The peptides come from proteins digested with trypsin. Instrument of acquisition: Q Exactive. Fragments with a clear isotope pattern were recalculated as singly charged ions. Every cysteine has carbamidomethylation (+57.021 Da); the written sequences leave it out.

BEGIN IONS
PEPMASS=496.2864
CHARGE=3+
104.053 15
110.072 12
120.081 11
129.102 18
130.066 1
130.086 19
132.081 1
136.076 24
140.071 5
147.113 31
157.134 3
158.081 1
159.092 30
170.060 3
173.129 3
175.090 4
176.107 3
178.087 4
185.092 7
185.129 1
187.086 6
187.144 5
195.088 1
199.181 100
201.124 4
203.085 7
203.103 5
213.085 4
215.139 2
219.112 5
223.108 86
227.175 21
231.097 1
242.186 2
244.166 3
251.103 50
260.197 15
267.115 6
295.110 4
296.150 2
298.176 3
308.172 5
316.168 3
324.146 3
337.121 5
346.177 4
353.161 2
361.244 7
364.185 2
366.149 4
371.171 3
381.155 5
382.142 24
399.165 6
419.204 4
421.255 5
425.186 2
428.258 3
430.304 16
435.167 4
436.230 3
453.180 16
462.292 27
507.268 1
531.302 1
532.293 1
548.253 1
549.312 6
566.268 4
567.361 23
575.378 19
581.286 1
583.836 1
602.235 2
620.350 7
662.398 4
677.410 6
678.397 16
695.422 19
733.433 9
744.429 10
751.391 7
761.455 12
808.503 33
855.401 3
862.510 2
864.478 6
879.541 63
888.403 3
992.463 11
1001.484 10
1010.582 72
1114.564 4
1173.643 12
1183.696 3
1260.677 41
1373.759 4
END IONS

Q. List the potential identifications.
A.
* IISYMAIQHGLIK (prob. 0.99)

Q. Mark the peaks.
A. 104.053 -> imm(M), 110.072 -> imm(H), 129.102 -> y1-18, 130.086 -> y1-17, 136.076 -> imm(Y), 147.113 -> y1, 157.134 -> internal-AI-28, 173.129 -> internal-IS-28, 175.090 -> internal-MA-28, 185.129 -> internal-AI, 187.144 -> y3(2+), 195.088 -> internal-HG, 199.181 -> a2, 201.124 -> internal-IS, 203.085 -> internal-MA, 223.108 -> internal-SY-28, 227.175 -> b2, 242.186 -> y2-18, 251.103 -> internal-SY, 260.197 -> y2, 267.115 -> internal-YM-28, 295.110 -> internal-YM, 308.172 -> internal-HGL, 316.168 -> internal-MAI, 346.177 -> internal-ISY-18, 364.185 -> internal-ISY, 366.149 -> internal-YMA, 382.142 -> internal-SYM, 421.255 -> internal-HGLI, 430.304 -> y4, 436.230 -> internal-IQHG, 453.180 -> internal-SYMA, 567.361 -> y5, 678.397 -> y6-17, 695.422 -> y6, 808.503 -> y7, 862.510 -> y8-17, 879.541 -> y8, 1010.582 -> y9, 1114.564 -> b10, 1173.643 -> y10, 1260.677 -> y11, 1373.759 -> y12